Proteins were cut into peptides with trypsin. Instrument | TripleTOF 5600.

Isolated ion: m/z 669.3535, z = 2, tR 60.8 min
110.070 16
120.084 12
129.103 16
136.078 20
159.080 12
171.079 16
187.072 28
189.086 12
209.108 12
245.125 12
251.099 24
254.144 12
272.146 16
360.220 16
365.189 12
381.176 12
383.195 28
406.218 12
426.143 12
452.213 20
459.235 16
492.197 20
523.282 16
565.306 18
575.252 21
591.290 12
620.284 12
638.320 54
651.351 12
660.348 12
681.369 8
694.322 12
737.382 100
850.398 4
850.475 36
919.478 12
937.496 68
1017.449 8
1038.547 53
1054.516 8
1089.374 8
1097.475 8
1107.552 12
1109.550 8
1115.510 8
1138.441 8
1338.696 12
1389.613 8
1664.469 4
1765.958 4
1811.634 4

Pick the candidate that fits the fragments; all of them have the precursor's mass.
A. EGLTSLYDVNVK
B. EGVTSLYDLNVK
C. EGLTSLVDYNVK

Answer: C (EGLTSLVDYNVK). A count of matched b and y ions gives 6 for A, 2 for B and 8 for C.

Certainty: 0.99
Fragment ions:
360.220 y(3)
523.282 y(4)
638.320 y(5)
737.382 y(6)
850.475 y(7)
937.496 y(8)
1038.547 y(9)
187.072 b(2)
129.103 y(1)-H2O
919.478 y(8)-H2O
383.195 b(4)-H2O
660.348 p-H2O²⁺
189.086 internal TS
136.078 imm Y